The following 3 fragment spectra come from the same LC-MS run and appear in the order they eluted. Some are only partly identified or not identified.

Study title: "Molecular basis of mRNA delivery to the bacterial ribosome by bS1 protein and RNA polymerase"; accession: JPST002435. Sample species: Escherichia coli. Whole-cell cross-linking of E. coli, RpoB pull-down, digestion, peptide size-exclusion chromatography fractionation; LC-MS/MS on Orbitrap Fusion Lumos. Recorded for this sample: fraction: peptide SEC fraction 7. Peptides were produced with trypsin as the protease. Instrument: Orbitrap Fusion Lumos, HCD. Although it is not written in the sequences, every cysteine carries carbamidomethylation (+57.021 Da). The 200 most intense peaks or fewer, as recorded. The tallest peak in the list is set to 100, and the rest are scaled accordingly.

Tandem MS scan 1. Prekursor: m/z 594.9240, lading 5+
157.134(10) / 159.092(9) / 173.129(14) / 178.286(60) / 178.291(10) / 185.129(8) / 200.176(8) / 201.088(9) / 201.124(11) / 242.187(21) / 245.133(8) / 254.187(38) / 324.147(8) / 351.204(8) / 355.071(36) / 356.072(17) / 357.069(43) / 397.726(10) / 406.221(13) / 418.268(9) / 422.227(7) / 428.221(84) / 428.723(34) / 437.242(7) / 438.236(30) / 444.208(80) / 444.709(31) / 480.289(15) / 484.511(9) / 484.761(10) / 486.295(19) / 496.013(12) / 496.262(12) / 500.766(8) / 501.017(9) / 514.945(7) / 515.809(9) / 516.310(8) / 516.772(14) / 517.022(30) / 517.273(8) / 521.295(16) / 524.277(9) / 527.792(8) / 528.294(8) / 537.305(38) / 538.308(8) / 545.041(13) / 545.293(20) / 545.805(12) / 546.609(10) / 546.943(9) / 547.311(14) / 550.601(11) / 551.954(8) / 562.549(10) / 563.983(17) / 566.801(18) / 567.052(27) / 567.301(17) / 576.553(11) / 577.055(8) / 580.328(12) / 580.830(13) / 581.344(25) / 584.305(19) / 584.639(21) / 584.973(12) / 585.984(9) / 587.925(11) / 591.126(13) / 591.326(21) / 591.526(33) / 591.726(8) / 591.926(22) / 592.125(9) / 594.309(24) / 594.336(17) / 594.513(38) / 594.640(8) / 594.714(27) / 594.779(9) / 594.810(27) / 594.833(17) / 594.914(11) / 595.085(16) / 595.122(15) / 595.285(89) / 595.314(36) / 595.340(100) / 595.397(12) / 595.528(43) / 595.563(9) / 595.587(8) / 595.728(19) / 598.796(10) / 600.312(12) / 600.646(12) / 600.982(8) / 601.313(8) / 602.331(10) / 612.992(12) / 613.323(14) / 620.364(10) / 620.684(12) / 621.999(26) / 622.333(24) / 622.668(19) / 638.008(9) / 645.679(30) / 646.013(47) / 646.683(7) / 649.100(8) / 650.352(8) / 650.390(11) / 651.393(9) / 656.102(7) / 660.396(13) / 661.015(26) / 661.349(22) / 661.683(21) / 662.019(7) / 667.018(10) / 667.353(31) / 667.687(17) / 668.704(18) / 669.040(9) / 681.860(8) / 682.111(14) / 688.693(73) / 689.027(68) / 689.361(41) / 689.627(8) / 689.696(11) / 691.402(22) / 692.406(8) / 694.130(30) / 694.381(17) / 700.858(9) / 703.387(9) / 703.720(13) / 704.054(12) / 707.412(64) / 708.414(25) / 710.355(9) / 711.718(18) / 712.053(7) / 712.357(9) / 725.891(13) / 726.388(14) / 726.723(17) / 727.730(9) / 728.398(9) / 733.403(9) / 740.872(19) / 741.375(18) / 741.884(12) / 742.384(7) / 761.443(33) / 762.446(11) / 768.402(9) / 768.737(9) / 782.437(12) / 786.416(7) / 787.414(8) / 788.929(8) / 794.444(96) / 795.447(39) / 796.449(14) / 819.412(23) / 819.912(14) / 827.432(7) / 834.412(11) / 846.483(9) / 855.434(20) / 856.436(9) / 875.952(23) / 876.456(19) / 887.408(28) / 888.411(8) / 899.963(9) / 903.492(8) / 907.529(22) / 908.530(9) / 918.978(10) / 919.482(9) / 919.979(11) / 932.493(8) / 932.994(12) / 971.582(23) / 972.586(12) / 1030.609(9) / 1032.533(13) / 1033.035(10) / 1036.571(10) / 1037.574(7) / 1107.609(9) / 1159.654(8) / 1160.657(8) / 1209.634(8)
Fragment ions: 761.443 = y7, 591.526 = parent-NH3⁵⁺ M+1, 667.353 = b17³⁺ M+1, 971.582 = y9, 591.926 = parent-NH3⁵⁺ M+3, 591.326 = parent-NH3⁵⁺, 545.293 = b9-H2O²⁺, 486.295 = y9²⁺, 667.687 = b17³⁺ M+2, 521.295 = y10-NH3²⁺, 547.311 = y5, 591.126 = parent-H2O⁵⁺, 660.396 = y6, 600.646 = b15³⁺ M+1, 972.586 = y9 M+1, 600.312 = b15³⁺, 762.446 = y7 M+1, 201.124 = y2-NH3, 667.018 = b17³⁺, 899.963 = b15²⁺, 159.092 = Imm-W, 418.268 = y4, 638.008 = b16³⁺, 591.726 = parent-NH3⁵⁺ M+2, 324.147 = b2, 600.982 = b15³⁺ M+2, 601.313 = b15³⁺ M+3, 437.242 = b7²⁺
ID: WHHSLLVPHDHPLTQISPLTLESIAK isolated at M+1
Certainty: 35%
Competing matches: WHHSLLVPHDHPLTQ[Deamidated]ISPLTLESIAK, 25%
A deamidated peptide is hard to tell from a heavier isotope of the unmodified one.

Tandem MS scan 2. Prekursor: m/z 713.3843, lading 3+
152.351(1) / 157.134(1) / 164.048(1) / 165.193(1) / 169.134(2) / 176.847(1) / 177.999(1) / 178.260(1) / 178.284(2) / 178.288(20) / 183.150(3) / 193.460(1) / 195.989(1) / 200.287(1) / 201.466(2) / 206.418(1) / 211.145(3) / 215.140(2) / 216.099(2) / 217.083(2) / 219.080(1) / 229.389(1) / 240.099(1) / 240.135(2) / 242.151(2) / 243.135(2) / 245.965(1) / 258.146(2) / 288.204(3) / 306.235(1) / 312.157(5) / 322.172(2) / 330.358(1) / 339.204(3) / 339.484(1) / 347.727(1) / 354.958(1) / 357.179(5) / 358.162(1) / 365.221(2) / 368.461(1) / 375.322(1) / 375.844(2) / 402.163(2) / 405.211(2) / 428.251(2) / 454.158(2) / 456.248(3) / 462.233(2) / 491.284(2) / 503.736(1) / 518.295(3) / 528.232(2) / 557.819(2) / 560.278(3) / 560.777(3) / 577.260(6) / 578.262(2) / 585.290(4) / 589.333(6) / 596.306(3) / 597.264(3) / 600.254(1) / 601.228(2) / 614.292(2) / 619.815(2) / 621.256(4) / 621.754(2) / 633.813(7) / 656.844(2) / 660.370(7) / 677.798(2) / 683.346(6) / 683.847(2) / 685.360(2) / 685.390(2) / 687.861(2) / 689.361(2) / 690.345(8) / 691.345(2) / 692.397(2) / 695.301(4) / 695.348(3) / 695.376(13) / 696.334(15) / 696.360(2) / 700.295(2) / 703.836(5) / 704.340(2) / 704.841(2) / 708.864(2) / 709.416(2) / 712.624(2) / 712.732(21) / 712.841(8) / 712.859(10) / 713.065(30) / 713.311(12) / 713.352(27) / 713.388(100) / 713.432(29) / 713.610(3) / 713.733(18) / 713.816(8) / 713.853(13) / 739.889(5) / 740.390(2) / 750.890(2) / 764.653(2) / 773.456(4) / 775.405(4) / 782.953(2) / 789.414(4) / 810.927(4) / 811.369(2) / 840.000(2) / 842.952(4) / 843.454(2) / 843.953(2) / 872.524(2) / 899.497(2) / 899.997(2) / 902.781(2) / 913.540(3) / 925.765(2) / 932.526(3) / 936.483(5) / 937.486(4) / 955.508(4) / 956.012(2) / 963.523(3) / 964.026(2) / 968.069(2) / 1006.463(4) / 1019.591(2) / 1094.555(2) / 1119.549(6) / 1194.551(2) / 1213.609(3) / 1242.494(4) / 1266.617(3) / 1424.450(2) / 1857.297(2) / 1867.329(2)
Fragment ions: 660.370 = y6, 633.813 = b11²⁺, 1119.549 = b10, 683.346 = b12²⁺, 589.333 = y5, 739.889 = b13²⁺, 773.456 = y7, 775.405 = b14²⁺, 810.927 = b15²⁺, 1006.463 = b9, 518.295 = y4, 560.278 = b10²⁺, 560.777 = b10²⁺ M+1, 1266.617 = b11, 405.211 = y3, 683.847 = b12²⁺ M+1, 872.524 = y8, 740.390 = b13²⁺ M+1, 1019.591 = y9, 428.251 = y8-NH3²⁺, 322.172 = y6-NH3²⁺, 503.736 = b9²⁺
ID: RGDNFISSELFVLAALE[Methyl]SR
Certainty: 35%
Competing matches: none found

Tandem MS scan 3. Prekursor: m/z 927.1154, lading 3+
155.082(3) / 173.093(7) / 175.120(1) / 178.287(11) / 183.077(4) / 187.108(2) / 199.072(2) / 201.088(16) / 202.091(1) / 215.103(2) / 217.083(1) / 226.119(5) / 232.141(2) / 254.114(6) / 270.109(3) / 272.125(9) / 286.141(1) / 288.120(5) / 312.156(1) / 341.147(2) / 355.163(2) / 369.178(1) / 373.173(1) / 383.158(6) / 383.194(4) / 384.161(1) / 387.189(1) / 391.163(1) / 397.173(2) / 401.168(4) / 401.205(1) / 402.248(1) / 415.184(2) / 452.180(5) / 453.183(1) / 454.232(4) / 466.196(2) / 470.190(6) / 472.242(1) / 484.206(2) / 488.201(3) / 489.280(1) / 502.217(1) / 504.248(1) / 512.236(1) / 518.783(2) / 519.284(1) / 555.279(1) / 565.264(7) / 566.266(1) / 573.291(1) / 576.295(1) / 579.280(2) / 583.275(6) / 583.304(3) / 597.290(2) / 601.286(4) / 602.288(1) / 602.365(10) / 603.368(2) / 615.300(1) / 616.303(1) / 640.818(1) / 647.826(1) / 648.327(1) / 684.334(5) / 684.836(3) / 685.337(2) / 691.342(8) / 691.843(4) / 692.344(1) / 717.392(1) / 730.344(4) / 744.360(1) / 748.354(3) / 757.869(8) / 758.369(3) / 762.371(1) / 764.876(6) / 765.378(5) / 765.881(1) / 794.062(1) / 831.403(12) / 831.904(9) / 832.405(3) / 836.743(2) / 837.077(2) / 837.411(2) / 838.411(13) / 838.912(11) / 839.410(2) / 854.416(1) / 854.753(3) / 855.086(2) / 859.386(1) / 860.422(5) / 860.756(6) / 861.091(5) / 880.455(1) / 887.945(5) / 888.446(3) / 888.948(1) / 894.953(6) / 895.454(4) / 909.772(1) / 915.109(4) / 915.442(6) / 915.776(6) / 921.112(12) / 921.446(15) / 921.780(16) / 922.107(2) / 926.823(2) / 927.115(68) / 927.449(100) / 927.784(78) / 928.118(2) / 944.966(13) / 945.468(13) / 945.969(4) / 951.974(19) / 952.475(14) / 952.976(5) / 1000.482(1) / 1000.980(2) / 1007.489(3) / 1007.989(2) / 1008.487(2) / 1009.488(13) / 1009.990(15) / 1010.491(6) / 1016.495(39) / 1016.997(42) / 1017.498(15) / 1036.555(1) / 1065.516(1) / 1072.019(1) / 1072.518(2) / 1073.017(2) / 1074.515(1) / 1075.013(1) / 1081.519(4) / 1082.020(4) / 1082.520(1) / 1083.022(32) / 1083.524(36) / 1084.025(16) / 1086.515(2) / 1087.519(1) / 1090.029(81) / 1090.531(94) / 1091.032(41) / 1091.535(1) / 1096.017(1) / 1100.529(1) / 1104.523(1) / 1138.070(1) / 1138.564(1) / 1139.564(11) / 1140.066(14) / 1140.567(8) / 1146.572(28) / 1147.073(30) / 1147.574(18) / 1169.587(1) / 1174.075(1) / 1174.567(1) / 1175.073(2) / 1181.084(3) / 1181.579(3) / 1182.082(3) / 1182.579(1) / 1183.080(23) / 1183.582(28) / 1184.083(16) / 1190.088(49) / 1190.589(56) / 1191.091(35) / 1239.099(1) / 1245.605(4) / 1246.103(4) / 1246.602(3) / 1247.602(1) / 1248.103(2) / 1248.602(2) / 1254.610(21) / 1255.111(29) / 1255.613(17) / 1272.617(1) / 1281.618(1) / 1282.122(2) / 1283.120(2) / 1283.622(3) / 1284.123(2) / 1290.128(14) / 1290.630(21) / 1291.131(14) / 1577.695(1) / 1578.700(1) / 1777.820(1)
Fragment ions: none made
ID: unidentified